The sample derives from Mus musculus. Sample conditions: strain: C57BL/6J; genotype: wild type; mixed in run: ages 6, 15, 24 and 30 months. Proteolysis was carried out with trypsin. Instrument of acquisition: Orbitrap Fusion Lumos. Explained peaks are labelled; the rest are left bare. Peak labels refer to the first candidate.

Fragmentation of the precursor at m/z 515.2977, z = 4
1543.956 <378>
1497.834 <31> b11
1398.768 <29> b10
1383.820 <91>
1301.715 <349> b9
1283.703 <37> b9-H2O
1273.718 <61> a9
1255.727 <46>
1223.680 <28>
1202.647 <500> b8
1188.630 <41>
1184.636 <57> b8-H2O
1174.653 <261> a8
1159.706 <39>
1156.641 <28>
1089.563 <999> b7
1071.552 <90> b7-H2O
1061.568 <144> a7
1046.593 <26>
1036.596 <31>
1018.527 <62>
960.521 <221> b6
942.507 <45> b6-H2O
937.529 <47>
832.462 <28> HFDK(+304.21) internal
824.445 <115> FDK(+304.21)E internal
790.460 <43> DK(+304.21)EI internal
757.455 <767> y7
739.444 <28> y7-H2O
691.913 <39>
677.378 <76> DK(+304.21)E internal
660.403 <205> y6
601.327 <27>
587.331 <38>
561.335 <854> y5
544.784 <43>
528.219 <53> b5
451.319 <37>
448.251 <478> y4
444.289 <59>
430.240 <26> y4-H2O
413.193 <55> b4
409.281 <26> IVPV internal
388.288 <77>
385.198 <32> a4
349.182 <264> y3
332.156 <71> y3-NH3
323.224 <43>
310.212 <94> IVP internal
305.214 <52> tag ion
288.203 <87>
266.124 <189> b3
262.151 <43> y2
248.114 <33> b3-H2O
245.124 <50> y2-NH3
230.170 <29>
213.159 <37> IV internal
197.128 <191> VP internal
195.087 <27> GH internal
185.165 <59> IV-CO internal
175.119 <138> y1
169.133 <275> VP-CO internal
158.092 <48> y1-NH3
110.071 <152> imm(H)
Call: AGHFDK(+304.21)EIVPVLVSSR
Confidence in the match: confident
PTMs: a TMTpro tag on K6; Intensity explained: 85%; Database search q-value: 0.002